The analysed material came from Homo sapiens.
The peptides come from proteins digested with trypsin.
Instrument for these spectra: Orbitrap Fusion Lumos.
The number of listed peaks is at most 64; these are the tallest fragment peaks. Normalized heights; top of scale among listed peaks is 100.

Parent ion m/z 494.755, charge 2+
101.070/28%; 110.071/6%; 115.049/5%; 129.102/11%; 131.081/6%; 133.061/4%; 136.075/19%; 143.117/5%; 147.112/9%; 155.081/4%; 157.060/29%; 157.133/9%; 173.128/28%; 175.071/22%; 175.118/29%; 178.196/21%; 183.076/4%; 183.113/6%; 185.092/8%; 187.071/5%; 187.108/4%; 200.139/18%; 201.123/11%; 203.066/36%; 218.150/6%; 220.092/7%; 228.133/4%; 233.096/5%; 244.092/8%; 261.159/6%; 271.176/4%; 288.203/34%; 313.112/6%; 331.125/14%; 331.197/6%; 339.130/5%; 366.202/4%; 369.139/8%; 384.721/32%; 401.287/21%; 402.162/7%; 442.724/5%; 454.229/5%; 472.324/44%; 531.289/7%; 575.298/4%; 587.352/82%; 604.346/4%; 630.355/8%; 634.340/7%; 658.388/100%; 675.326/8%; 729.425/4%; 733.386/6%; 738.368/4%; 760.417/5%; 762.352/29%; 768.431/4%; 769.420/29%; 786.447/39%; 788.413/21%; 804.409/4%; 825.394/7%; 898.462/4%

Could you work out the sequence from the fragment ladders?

The precursor sits at m/z 494.755 with charge 2+, so the neutral mass is 987.495 Da.

Reading the y ions from the C-terminus, with water plus a proton (19.018) as the start:
y1 175.118: +156.100 = R
y2 288.203: +113.085 = L/I
y3 401.287: +113.084 = L/I
y4 472.324: +71.037 = A
y5 587.352: +115.028 = D
y6 658.388: +71.036 = A
y7 786.447: +128.059 = Q
Gap between the last y ion and the whole peptide (MH+): 202.06 = possibly D + S

b ladder, read from the N-terminal end, beginning with a proton (1.007):
b2 203.066: +202.059 = possibly A + M, or D + S
b3 331.125: +128.059 = Q
b4 402.162: +71.037 = A

Putting the steps together: (202.059 Da)QADALLR. This is not a full sequence. L stands for leucine or isoleucine, which have the same mass.

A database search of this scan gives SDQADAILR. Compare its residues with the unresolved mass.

SD weighs 202.059, for the gap of 202.059.
Its calculated mass is 987.499 Da, and the precursor gives 987.495.

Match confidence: 0.99
What each peak is: 175.118 -> y1; 288.203 -> y2; 401.287 -> y3; 472.324 -> y4; 587.352 -> y5; 658.388 -> y6; 786.447 -> y7; 203.066 -> b2; 331.125 -> b3; 402.162 -> b4; 271.176 -> y2-NH3; 768.431 -> y7-H2O; 769.420 -> y7-NH3; 384.721 -> y7-H2O^2+; 442.724 -> y8-NH3^2+; 313.112 -> b3-H2O; 175.071 -> a2; 187.071 -> internal AD; 244.092 -> internal DQ; 101.070 -> imm. Q